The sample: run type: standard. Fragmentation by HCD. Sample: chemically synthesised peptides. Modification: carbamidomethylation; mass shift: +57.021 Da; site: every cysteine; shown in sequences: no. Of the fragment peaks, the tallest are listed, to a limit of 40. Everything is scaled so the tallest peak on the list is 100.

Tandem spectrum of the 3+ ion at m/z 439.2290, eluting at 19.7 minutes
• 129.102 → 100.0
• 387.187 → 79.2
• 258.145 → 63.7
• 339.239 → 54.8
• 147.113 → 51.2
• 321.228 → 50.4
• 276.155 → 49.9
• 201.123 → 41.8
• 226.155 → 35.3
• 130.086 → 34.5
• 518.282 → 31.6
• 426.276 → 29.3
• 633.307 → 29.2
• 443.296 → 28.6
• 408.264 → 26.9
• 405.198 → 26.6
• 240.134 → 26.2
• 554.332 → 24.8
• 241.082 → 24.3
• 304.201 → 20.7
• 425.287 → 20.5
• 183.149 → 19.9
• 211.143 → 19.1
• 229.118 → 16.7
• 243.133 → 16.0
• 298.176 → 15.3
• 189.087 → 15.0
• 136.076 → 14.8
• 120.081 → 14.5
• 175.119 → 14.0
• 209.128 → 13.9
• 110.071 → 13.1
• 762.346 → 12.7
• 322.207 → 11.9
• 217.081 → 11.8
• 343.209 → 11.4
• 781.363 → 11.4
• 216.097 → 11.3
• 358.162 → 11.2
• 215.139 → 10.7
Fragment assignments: y1 +K at 147.113; y2 +E at 276.155; y3 +E at 405.198; y4 +L at 518.282; y5 +D at 633.307; y6 +E at 762.346; b2 +KP at 226.155; b3 +L at 339.239; b5 +SQ at 554.332; y1-H2O at 129.102; y1-NH3 at 130.086; y2-H2O at 258.145; y3-H2O at 387.187; b2-NH3 at 209.128; b3-H2O at 321.228; b4-H2O at 408.264; internal PL-CO at 183.149; internal LS at 201.123; internal PL at 211.143; internal LE-CO at 215.139; internal SQ at 216.097; internal DL at 229.118; internal LE at 243.133; internal PLS at 298.176; internal EDL at 358.162
Proposed peptide: KPLSQEDLEEK - high, 99%
PTMs: none
Molecular formula: C56H94N14O22
Monoisotopic mass: 1314.6667 Da
Precursor error: -1.2 ppm
Share of listed intensity explained: 76%
Backbone bonds with an ion: 8 of 10
Measured neutral mass: 1314.665 Da